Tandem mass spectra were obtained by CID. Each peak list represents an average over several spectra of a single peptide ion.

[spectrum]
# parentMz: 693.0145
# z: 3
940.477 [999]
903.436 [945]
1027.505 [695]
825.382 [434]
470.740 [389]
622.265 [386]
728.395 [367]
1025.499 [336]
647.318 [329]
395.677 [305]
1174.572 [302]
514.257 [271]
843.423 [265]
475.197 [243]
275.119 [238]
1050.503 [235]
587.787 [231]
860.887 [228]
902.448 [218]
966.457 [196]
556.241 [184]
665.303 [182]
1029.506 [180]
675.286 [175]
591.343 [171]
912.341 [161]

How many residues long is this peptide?
Residue count: 18.

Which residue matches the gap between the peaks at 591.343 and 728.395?
The gap is 137.052, which matches histidine (H), residue mass 137.059.

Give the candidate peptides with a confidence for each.
1. HHAEFAPLFSPDHFSPLK, probability 0.99

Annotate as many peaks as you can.
275.119 b2, 395.677 b7++, 470.740 y8++, 475.197 b4, 514.257 y9++, 587.787 y10++, 591.343 y5, 622.265 b5, 647.318 y17+++, 675.286 b6-H2O, 728.395 y6, 843.423 y7, 860.887 b15++, 903.436 b8, 940.477 y8, 1027.505 y9, 1050.503 b9, 1174.572 y10